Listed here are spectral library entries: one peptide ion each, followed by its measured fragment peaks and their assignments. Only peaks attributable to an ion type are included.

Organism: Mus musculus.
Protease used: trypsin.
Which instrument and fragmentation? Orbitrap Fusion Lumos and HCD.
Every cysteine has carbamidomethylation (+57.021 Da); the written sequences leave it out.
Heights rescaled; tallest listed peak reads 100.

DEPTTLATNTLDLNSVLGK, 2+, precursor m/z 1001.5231
129.102	13	y1-H2O
147.112	11	y1
204.134	13	y2
245.077	8	b2
282.145	15	int PTT-H2O
300.154	8	int PTT
317.218	19	y3
342.133	10	b3
484.278	10	int PTTLA
503.317	11	y5
526.220	15	b5-H2O
617.365	10	y6
639.299	21	b6-H2O
728.346	10	b7
845.468	10	y8
870.482	27	y17-H2O^2+
879.486	60	y17^2+
1059.605	21	y10
1173.645	43	y11
1257.651	16	y12-NH3
1274.696	81	y12
1345.732	100	y13
1458.830	33	y14
1559.883	18	y15
Estimated probability: 99%

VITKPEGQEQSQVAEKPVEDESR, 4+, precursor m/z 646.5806
185.166	100	a2
213.160	98	b2
262.151	9	y2
314.209	10	b3
580.286	32	y10^2+
629.820	35	y11^2+
693.849	11	y12^2+
714.673	52	y19^3+
737.366	54	y13^2+
757.370	11	y20^3+
791.052	44	y21^3+
791.389	72	y21^3+ iso1
792.883	10	y14-NH3^2+
801.391	8	y14^2+
831.388	71	y7
865.914	10	y15^2+
959.486	17	y8
982.527	12	b9
1062.997	11	y19-NH3^2+
1071.509	56	y19^2+
1088.521	10	y9
Estimated probability: 99%

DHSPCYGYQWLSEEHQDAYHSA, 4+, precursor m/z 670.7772
110.072	17	imm H
136.076	100	imm Y
159.092	31	imm W
253.094	13	b2
292.131	10	int YQ
314.147	20	y3
340.125	14	b3
409.151	17	b7^2+
593.743	8	y10^2+
597.208	25	b5
628.262	10	y11-H2O^2+
628.754	8	y11-NH3^2+
637.260	52	y11^2+
684.800	15	y12-H2O^2+
693.803	41	y12^2+
760.272	15	b6
777.837	13	y13-H2O^2+
778.338	14	y13-NH3^2+
786.842	57	y13^2+
791.339	7	y7
799.289	8	b7-H2O
817.296	77	b7
841.861	11	y14-H2O^2+
842.362	30	y14-NH3^2+
850.874	10	y14^2+
928.391	12	y8
960.924	8	y16^2+
980.357	30	b8
1057.440	7	y9
1108.421	33	b9
1273.500	15	y11
Estimated probability: 99%

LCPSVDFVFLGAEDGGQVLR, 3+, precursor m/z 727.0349
120.081	37	imm F
175.119	9	y1
233.164	7	int FL-CO
246.129	4	a2
261.161	4	int FL
274.122	32	b2
318.181	8	int FLG
387.270	5	y3
399.189	9	int PSVD
546.260	6	int PSVDF
572.353	14	y5
629.376	23	y6
645.325	8	int PSVDFV
672.306	5	b6
744.403	64	y7
801.365	4	b7-H2O
819.373	20	b7
855.426	6	y8-H2O
873.446	53	y8
900.432	8	b8-H2O
918.444	36	b8
944.490	24	y9
1001.506	100	y10
1065.516	20	b9
1114.587	21	y11
1261.664	12	y12
Estimated probability: 99%

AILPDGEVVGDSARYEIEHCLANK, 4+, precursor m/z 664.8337
129.103	3	y1-H2O
157.134	43	a2
185.093	4	int PD-CO
185.129	44	b2
213.088	10	int PD
261.156	3	y2
270.109	3	int PDG
298.214	13	b3
302.100	3	int DGE
332.195	3	y3
399.153	10	int PDGE
498.222	10	int PDGEV
530.929	3	y13^3+
590.533	45	y21^4+
590.783	53	y21^4+ iso1
591.033	49	y21^4+ iso2
597.292	4	int PDGEVV
605.310	3	y5
618.805	22	y22^4+
619.054	28	y22^4+ iso1
619.305	29	y22^4+ iso2
621.300	2	y16^3+
654.321	3	y17^3+
716.346	8	y19^3+
742.368	4	y6
754.691	6	y20^3+
787.041	100	y21^3+
795.891	8	y13^2+
824.737	23	y22^3+
853.404	4	y14^2+
871.421	3	y7
881.916	29	y15^2+
922.938	3	y16-NH3^2+
931.452	30	y16^2+
972.477	2	y17-NH3^2+
980.987	16	y17^2+
1045.504	4	y18^2+
1074.020	13	y19^2+
1074.522	20	y19^2+ iso1
1131.538	15	y20^2+
Estimated probability: 99%